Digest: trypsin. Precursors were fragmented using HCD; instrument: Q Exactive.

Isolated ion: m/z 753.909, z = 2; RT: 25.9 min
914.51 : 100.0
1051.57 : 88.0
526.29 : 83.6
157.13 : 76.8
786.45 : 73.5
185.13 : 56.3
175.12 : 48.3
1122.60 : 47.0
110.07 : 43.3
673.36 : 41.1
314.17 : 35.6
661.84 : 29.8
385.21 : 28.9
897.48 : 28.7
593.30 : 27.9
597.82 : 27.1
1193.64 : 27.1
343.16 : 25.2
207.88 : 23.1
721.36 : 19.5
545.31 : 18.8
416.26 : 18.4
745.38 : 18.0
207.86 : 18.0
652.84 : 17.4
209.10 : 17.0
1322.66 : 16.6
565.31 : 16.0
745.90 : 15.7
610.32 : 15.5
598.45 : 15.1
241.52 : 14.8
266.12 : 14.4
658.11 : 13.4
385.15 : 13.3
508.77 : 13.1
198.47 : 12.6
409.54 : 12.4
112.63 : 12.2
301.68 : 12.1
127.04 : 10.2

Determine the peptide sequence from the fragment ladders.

Precursor m/z 753.909, charge 2+, neutral mass 1505.803 Da.

y ions read from the C-terminal end; the starting point is water plus a proton (19.018):
y1 175.12: +156.10 = R
y3 416.26: +241.14 = a gap, perhaps L/I + Q
y4 545.31: +129.05 = E
y5 673.36: +128.05 = Q
y6 786.45: +113.09 = L/I
y7 914.51: +128.06 = Q
y8 1051.57: +137.06 = H
y9 1122.60: +71.03 = A
y10 1193.64: +71.04 = A
y11 1322.66: +129.02 = E
The last y ion falls 184.15 short of MH+, which corresponds to an open gap

b ions in order from the N-terminus, measured from a proton (1.007):
b2 185.13: +184.12 = a gap, perhaps A + L/I
b3 314.17: +129.04 = E
b4 385.21: +71.04 = A
b6 593.30: +208.09 = a gap, perhaps A + H
b7 721.36: +128.06 = Q

The steps fix <gap 184.12>EAAHQLQE<gap 241.14>R, where a mass stands for residues that they leave open. Each L may be isoleucine.

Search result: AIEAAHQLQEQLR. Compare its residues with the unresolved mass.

The gap of 184.12 is AI, calculated 184.121.
The gap of 241.14 is QL, calculated 241.143.
Total: 1505.795 Da calculated, 1505.803 Da from the precursor.

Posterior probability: 0.99
Interpreted peaks:
H immonium 110.07
a2 157.13
y1 175.12
b2 185.13
internal AH 209.10
internal HQ 266.12
b3 314.17
b4 385.21
y3 416.26
y8^2 526.29
y4 545.31
a6 565.31
b6 593.30
y11-18^2 652.84
y11^2 661.84
y5 673.36
b7 721.36
parent-17^2 745.38
y6 786.45
y7-17 897.48
y7 914.51
y8 1051.57
y9 1122.60
y10 1193.64
y11 1322.66